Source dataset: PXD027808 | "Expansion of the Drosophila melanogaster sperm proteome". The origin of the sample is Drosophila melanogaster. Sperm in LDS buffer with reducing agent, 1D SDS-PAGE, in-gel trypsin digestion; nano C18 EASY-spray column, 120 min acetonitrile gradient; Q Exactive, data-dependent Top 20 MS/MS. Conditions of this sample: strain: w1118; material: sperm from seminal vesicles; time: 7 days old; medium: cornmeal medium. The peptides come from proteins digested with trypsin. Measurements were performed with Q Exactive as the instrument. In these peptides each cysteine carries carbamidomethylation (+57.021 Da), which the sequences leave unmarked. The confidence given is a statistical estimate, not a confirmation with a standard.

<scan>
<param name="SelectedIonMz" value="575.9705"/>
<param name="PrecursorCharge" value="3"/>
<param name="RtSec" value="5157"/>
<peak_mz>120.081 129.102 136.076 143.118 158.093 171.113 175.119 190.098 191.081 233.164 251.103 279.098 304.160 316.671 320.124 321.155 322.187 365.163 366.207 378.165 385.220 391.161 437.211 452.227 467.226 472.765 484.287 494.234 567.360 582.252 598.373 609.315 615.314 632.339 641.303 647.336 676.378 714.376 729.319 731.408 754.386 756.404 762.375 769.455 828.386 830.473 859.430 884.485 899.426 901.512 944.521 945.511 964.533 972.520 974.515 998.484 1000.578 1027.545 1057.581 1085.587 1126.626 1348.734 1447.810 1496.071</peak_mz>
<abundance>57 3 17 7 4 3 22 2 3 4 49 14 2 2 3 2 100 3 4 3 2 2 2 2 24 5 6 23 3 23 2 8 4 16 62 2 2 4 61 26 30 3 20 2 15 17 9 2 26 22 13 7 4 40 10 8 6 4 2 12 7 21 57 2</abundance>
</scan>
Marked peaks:
175.119	y1 +R
322.187	y2 +F
437.211	y3 +D
494.234	y4 +G
641.303	y5 +F
321.155	y5++
754.386	y6 +L
964.533	y8 +PL
1348.734	y11 +LRD
1447.810	y12 +V
279.098	b2 +DY
378.165	b3 +V
762.375	b6 +LRD
859.430	b7 +P
972.520	b8 +L
1085.587	b9 +L
158.093	y1-NH3
251.103	a2
944.521	a8
320.124	internal FGD
385.220	internal LRD
484.287	internal VLRD
120.081	imm. F
136.076	imm. Y
Peptide call: DYVLRDPLLFGDFR
Estimated confidence: secure, 99%
Monoisotopic mass: 1724.8886 Da; Mass error: +0.6 ppm; Bonds covered: 10 of 13; Residues whose order the peaks leave open: D1-Y2, L4-D6